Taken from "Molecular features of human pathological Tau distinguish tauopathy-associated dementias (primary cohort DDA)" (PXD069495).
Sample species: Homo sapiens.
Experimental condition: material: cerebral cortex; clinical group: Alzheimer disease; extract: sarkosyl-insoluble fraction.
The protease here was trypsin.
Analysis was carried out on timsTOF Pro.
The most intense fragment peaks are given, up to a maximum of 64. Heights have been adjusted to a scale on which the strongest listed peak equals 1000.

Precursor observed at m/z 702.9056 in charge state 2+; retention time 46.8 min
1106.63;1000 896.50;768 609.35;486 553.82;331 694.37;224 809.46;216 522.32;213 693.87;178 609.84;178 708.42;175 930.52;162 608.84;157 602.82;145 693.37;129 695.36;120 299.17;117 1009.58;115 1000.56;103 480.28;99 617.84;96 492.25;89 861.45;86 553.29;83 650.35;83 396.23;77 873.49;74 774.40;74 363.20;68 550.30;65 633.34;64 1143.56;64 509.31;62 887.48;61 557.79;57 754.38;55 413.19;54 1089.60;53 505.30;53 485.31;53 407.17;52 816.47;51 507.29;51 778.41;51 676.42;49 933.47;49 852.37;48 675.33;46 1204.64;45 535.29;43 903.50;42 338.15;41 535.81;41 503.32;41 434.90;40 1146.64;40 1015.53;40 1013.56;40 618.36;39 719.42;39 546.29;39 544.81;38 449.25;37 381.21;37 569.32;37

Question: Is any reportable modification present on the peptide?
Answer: No modification to report.

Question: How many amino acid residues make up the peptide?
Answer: 13 residues in total.

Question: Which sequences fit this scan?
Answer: GLQPISTVSPLHR, 99%

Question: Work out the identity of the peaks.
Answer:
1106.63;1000[y10] 896.50;768[y8] 609.35;486[y5] 553.82;331[y10^2] 694.37;224[?] 809.46;216[y7] 522.32;213[y4] 693.87;178[?] 609.84;178[?] 708.42;175[y6] 930.52;162[?] 608.84;157[y11-H2O^2] 602.82;145[?] 693.37;129[?] 695.36;120[?] 299.17;117[b3] 1009.58;115[y9] 1000.56;103[?] 480.28;99[?] 617.84;96[y11^2] 492.25;89[?] 861.45;86[?] 553.29;83[?] 650.35;83[?] 396.23;77[b4] 873.49;74[?] 774.40;74[?] 363.20;68[?] 550.30;65[?] 633.34;64[?] 1143.56;64[?] 509.31;62[b5] 887.48;61[?] 557.79;57[?] 754.38;55[?] 413.19;54[?] 1089.60;53[y10-NH3] 505.30;53[y9^2] 485.31;53[?] 407.17;52[?] 816.47;51[?] 507.29;51[?] 778.41;51[?] 676.42;49[?] 933.47;49[?] 852.37;48[?] 675.33;46[?] 1204.64;45[?] 535.29;43[?] 903.50;42[?] 338.15;41[?] 535.81;41[?] 503.32;41[?] 434.90;40[?] 1146.64;40[?] 1015.53;40[?] 1013.56;40[?] 618.36;39[?] 719.42;39[?] 546.29;39[?] 544.81;38[y10-H2O^2] 449.25;37[?] 381.21;37[?] 569.32;37[?]

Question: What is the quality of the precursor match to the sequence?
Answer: +5.8 ppm, based on a calculated m/z of 702.9015.

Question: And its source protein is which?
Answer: Protein mono-ADP-ribosyltransferase PARP4 (PARP4, Q9UKK3), residues 1705 to 1717.

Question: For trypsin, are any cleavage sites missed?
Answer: No missed sites.

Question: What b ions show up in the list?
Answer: b3, b4 and b5.